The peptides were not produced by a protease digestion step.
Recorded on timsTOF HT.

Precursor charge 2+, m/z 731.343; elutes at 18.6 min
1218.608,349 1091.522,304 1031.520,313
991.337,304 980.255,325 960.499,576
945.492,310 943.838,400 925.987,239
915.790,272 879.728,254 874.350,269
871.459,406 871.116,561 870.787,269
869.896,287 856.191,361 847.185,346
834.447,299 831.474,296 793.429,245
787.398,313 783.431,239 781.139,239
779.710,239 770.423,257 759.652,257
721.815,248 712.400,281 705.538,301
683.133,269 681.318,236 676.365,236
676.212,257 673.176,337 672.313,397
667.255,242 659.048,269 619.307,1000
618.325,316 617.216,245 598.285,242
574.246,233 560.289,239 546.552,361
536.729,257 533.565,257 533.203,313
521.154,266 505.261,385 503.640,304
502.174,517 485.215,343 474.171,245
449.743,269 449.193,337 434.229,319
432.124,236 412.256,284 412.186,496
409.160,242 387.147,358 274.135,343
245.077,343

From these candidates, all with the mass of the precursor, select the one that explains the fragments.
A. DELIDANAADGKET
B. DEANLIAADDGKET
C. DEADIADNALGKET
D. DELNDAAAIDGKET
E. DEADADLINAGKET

DEADADLINAGKET (E). Totals of matched b and y ions: 2 for A, 2 for B, 3 for C, 2 for D and 8 for E.

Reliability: secure, 99%
Annotated peaks: 245.077: b2, 434.229: y4, 502.174: b5, 505.261: y5, 598.285: b12-H2O²⁺, 617.216: b6, 619.307: y6, 960.499: y9, 1031.520: y10